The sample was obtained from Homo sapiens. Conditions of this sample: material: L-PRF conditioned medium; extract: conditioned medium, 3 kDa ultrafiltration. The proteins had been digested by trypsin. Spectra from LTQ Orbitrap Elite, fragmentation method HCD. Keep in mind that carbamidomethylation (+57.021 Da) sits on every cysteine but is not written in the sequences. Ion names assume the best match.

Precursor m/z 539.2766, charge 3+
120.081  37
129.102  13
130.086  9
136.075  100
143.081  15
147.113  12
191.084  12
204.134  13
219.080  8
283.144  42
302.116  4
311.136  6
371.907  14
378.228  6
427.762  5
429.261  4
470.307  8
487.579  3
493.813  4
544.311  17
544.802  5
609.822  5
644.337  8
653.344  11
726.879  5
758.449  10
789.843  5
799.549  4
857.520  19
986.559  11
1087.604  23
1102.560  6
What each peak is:
147.113 y1
204.134 y2
758.449 y7
857.520 y8
429.261 y8²⁺
986.559 y9
1087.604 y10
544.311 y10²⁺
609.822 y11²⁺
653.344 y12²⁺
726.879 y13²⁺
311.136 b2
129.102 y1-H2O
130.086 y1-NH3
644.337 y12-H2O²⁺
283.144 a2
191.084 int. SM-CO
219.080 int. SM
120.081 Imm-F
136.075 Imm-Y
Plausible peptides:
1. YFSMTEVDRLGIGK (0.99)
Modifications: none | Elemental formula: C72H114N18O22S | Precursor mass error: +0.2 ppm | Matched intensity: 82% | Measured neutral mass: 1614.808 Da | Stretches of unproven order: D8-I12